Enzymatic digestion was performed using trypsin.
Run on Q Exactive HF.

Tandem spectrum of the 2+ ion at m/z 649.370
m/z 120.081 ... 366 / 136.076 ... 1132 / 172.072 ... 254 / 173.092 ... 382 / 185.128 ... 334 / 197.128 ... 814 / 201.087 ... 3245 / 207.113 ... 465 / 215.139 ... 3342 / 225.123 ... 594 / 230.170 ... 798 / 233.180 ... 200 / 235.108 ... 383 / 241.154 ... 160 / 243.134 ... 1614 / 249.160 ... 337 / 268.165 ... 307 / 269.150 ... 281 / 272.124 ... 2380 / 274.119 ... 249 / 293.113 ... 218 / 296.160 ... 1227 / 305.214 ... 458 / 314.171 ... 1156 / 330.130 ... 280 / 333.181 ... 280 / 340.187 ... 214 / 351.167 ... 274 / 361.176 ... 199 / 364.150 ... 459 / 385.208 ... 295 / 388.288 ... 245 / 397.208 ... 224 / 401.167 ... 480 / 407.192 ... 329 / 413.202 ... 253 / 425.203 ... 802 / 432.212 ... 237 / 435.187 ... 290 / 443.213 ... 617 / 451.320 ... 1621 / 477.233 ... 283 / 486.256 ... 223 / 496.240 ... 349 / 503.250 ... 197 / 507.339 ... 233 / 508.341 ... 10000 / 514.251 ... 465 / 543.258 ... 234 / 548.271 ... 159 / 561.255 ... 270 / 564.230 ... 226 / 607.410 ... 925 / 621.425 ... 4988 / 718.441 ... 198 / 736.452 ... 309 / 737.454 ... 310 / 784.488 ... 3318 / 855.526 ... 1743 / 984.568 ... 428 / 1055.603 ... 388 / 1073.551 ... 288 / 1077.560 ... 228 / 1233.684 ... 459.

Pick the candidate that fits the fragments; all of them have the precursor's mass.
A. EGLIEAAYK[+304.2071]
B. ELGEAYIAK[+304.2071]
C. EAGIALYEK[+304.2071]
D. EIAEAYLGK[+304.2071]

Result: D, EIAEAYLGK[+304.2071]. Number of matched b and y ions: 1 for A, 3 for B, 2 for C and 11 for D.

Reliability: near certain, 99%
Fragment assignments: 451.320 is y(1)+, 508.341 is y(2)+, 621.425 is y(3)+, 784.488 is y(4)+, 855.526 is y(5)+, 984.568 is y(6)+, 1055.603 is y(7)+, 243.134 is b(2)+, 314.171 is b(3)+, 443.213 is b(4)+, 514.251 is b(5)+, 225.123 is b(2)-H2O+, 296.160 is b(3)-H2O+, 425.203 is b(4)-H2O+, 496.240 is b(5)-H2O+, 215.139 is a(2)+, 486.256 is a(5)+, 173.092 is internal AE-CO, 185.128 is internal IA, 201.087 is internal AE, 207.113 is internal AY-CO, 235.108 is internal AY, 272.124 is internal AEA, 364.150 is internal EAY, 385.208 is internal IAEA, 435.187 is internal AEAY, 477.233 is internal EAYL, 136.076 is imm(Y), 305.214 is tag ion